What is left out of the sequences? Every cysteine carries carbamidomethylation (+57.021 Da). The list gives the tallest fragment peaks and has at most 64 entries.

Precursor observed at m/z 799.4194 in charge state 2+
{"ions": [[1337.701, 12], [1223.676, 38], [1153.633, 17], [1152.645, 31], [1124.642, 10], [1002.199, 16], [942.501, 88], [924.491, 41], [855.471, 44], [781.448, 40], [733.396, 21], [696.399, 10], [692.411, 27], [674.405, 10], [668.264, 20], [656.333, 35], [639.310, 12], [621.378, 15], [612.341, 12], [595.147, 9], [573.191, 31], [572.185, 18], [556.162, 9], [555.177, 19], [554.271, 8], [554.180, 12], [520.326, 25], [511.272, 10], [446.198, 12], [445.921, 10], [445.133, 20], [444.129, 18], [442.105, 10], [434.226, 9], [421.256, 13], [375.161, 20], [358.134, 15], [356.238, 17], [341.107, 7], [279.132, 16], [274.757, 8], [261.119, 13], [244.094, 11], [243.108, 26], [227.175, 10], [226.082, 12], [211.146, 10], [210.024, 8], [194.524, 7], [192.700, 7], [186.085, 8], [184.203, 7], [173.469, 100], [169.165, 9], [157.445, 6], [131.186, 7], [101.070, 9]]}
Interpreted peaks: 261.12 is y2 +QN; 375.16 is y3 +N; 446.20 is y4 +A; 656.33 is y6 +PL; 421.26 is b4; 520.33 is b5 +V; 621.38 is b6 +T; 692.41 is b7 +A; 855.47 is b8 +Y; 942.50 is b9 +S; 1152.65 is b11 +PL; 1223.68 is b12 +A; 612.34 is b12 2+; 1337.70 is b13 +N; 733.40 is b14 2+ +Q; 243.11 is y2-H2O; 244.09 is y2-NH3; 358.13 is y3-NH3; 639.31 is y6-NH3; 674.41 is b7-H2O; 924.49 is b9-H2O; 511.27 is b10-H2O 2+; 1124.64 is a11; 186.09 is int. AN; 101.07 is imm. Q
Best hit: LGIHVTAYSPLANQN [99%]
Molecular formula: C71H112N20O22
Calculated monoisotopic mass: 1596.8260 Da
Precursor error: -1.1 ppm
Bond coverage: 10 of 14
Taxon: Schizosaccharomyces japonicus
Neutral mass: 1596.824 Da
Peptide ends: one end was not made by the enzyme

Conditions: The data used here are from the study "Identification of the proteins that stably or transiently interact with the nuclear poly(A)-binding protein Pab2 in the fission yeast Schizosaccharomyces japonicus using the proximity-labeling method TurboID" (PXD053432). Sample from Schizosaccharomyces japonicus. Cells lysed in RIPA buffer; biotinylated proteins captured on streptavidin beads, trypsin-digested, desalted on SOLAµ plates; label-free nanoLC-MS/MS (Easy-nLC 1200, 60-min C18 gradient) on Orbitrap Fusion; MaxQuant search. Digestion enzyme: trypsin. Instrument = Orbitrap Fusion; fragmentation = HCD.